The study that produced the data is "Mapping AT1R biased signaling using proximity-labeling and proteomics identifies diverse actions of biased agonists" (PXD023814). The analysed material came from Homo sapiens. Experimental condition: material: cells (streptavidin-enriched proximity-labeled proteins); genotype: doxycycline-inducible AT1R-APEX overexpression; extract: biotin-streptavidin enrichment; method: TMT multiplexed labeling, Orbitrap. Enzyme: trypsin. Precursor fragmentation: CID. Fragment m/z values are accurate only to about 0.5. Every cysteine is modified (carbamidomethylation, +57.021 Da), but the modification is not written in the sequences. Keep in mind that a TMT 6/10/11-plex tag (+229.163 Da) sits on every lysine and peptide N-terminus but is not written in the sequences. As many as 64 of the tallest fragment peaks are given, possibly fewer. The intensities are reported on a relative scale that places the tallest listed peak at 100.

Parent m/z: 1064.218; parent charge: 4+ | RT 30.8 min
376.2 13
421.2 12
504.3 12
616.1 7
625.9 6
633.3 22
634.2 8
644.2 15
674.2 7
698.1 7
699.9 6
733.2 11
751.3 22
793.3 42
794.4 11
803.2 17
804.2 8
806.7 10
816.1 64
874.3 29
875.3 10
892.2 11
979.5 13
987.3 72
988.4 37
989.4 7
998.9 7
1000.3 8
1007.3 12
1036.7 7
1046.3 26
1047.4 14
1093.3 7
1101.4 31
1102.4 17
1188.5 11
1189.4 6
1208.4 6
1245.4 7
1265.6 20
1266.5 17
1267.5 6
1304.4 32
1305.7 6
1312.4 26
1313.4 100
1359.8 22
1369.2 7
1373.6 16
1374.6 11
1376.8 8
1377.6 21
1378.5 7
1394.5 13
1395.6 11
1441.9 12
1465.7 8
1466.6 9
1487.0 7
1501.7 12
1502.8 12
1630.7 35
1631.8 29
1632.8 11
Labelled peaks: 376.2 -> y(1) | 504.3 -> y(2) | 633.3 -> y(3) | 793.3 -> y(4) | 979.5 -> y(5) | 1093.3 -> y(6) | 1208.4 -> y(7) | 1265.6 -> y(8) | 1394.5 -> y(9) | 698.1 -> y(9)++ | 1465.7 -> y(10) | 733.2 -> y(10)++ | 1312.4 -> y(20)++ | 674.2 -> b(4) | 803.2 -> b(5) | 874.3 -> b(6) | 987.3 -> b(7) | 1101.4 -> b(8) | 1188.5 -> b(9) | 1245.4 -> b(10) | 1373.6 -> b(11) | 1501.7 -> b(12) | 751.3 -> b(12)++ | 1630.7 -> b(13) | 816.1 -> b(13)++ | 1359.8 -> b(22)++ | 634.2 -> y(3) M+1 | 794.4 -> y(4) M+1 | 804.2 -> b(5) M+1 | 875.3 -> b(6) M+1 | 988.4 -> b(7) M+1 | 1102.4 -> b(8) M+1 | 1189.4 -> b(9) M+1 | 1266.5 -> y(8) M+1 | 1374.6 -> b(11) M+1 | 1395.6 -> y(9) M+1 | 1466.6 -> y(10) M+1 | 1502.8 -> b(12) M+1 | 1631.8 -> b(13) M+1
Possible sequences:
- EEGEEAINSGQQEPQQEESCQTAAEGDNWCEQK	very high
Mods: only the fixed ones
Calculated monoisotopic mass: 4252.8439 Da
Explained intensity: 67%
Cleavages seen: 21 of 32
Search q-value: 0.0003
Protein match: Protein 4.1 (EPB41, P11171)
Species: Homo sapiens
Measured neutral mass: 4252.843 Da